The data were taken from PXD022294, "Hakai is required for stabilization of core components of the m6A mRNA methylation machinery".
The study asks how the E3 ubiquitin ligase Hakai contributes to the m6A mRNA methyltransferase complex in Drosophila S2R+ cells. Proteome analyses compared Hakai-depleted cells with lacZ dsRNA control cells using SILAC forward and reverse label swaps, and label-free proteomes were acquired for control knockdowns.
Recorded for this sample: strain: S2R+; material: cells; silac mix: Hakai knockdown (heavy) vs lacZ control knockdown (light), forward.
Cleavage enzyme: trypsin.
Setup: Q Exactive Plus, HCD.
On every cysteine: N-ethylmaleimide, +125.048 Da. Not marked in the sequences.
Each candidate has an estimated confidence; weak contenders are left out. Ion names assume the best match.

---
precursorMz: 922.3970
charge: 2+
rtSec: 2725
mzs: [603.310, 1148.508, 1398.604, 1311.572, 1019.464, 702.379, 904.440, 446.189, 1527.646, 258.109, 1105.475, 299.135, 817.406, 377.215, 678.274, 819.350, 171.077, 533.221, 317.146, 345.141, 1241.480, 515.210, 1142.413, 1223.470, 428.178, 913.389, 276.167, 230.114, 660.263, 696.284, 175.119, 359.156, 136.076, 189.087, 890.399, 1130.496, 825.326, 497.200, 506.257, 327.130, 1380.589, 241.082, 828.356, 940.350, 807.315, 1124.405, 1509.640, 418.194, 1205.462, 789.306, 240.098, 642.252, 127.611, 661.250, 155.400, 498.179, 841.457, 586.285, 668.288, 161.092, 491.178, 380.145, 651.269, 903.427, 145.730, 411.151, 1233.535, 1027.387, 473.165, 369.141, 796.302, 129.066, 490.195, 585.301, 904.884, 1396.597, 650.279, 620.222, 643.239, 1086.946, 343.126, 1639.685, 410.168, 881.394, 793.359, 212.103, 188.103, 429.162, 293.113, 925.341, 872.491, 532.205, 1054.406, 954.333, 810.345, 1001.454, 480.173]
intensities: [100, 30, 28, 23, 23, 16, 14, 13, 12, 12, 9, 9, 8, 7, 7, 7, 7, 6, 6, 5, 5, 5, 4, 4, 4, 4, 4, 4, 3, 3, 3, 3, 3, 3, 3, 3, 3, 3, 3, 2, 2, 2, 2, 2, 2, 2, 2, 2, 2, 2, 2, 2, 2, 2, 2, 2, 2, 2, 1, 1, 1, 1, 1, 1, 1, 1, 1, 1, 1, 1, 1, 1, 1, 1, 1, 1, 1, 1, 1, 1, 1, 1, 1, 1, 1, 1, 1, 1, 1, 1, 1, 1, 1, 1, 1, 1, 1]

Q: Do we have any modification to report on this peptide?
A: None to report.

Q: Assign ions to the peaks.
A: 175.12 is y1 +R; 276.17 is y2 +T; 377.22 is y3 +T; 506.26 is y4 +E; 603.31 is y5 +P; 702.38 is y6 +V; 817.41 is y7 +D; 904.44 is y8 +S; 1019.46 is y9 +D; 1148.51 is y10 +E; 1311.57 is y11 +Y; 1398.60 is y12 +S; 1527.65 is y13 +E; 828.36 is y14++ +Q; 189.09 is b2 +ST; 317.15 is b3 +Q; 446.19 is b4 +E; 533.22 is b5 +S; 696.28 is b6 +Y; 825.33 is b7 +E; 940.35 is b8 +D; 1027.39 is b9 +S; 1142.41 is b10 +D; 1241.48 is b11 +V; 585.30 is y5-H2O; 586.29 is y5-NH3; 1001.45 is y9-H2O; 1130.50 is y10-H2O; 1380.59 is y12-H2O; 1509.64 is y13-H2O; 819.35 is y14-H2O++; 171.08 is b2-H2O; 299.14 is b3-H2O; 428.18 is b4-H2O; 429.16 is b4-NH3; 515.21 is b5-H2O; 678.27 is b6-H2O; 807.32 is b7-H2O; 1124.41 is b10-H2O; 1223.47 is b11-H2O; 161.09 is a2; 418.19 is a4; 668.29 is a6; 913.39 is p-H2O++; 212.10 is internal-TQ-H2O; 230.11 is internal-TQ; 240.10 is internal-QE-H2O; 258.11 is internal-QE; 293.11 is internal-YE; 327.13 is internal-QES-H2O; 345.14 is internal-QES; 359.16 is internal-TQE; 380.15 is internal-ESY; 136.08 is immonium Y

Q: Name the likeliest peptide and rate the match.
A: {"STQESYEDSDVPETTR": "confident"}

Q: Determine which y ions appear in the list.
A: y1, y2, y3, y4, y5, y6, y7, y8, y9, y10, y11, y12, y13 and y14.

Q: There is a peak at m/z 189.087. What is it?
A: m/z 189.087 = b2; the first 2 residues (ST), charge 1+.

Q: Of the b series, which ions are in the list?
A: b2, b3, b4, b5, b6, b7, b8, b9, b10 and b11.

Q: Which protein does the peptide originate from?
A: Guanine nucleotide-binding protein-like 1 (Ns4, Q9VIJ9), residues 34 to 49.